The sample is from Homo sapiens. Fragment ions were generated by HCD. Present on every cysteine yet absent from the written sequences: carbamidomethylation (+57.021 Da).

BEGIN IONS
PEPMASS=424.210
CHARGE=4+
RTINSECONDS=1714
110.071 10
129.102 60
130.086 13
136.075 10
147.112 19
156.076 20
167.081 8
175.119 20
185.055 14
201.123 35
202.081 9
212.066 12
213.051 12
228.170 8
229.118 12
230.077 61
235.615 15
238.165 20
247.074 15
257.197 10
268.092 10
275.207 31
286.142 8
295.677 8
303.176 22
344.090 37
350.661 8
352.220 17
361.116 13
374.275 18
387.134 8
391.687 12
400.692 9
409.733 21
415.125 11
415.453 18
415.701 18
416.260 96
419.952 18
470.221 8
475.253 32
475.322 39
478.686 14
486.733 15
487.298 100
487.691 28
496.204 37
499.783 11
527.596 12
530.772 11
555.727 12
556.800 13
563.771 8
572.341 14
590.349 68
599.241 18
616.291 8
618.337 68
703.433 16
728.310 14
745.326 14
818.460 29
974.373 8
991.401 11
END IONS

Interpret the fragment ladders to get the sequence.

Neutral precursor mass: 1692.811 Da, from m/z 424.210 at charge 4+.

Series: y; read from: C-terminus; start: water plus a proton (19.018):
y1 147.112: +128.094 = K
y2 275.207: +128.095 = K
y3 374.275: +99.068 = V
y4 475.322: +101.047 = T
y5 590.349: +115.027 = D
y6 703.433: +113.084 = L/I
y7 818.460: +115.027 = D
Taking the last y ion from MH+ leaves 875.36 = a gap (residues unknown)

Take a proton (1.007) as the start and read the b series from the N-terminus:
b2 257.197: +256.190 = a mass that would fit K + K
b? 616.291: +359.094 = a gap (residues unknown)
b? 991.401: +375.110 = a gap (residues unknown)

Given the precursor mass, the b ion at 616.291 and the y ion at 818.460 break bonds that are 260.07 apart: a mass that would fit E + M

Reading, N- to C-terminus: (256.190 Da)(359.094 Da)(260.07 Da)DLDTVKK (unresolved stretches are given as masses). L stands for leucine or isoleucine, which have the same mass.

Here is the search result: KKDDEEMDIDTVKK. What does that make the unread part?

The gap of 256.190 is KK, calculated 256.190.
The gap of 359.094 is DDE, calculated 359.096.
The gap of 260.07 is EM, calculated 260.083.
The peptide's calculated mass is 1692.824 Da.

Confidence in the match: 90%
Peak assignments:
129.102: b2 2+
130.086: y1-NH3
147.112: y1
201.123: internal-TV
228.170: internal-VK
229.118: internal-DI
235.615: b4-NH3 2+
238.165: y4 2+
247.074: internal-MD
257.197: b2
275.207: y2
295.677: y5 2+
352.220: y6 2+
374.275: y3
409.733: y7 2+
419.952: p-NH3 4+
470.221: b4-NH3
475.253: y8 2+
475.322: y4
487.691: b8-NH3 2+
496.204: b8 2+
530.772: y9-H2O 2+
572.341: y5-H2O
590.349: y5
616.291: b5
703.433: y6
728.310: b6-NH3
818.460: y7
974.373: b8-NH3
991.401: b8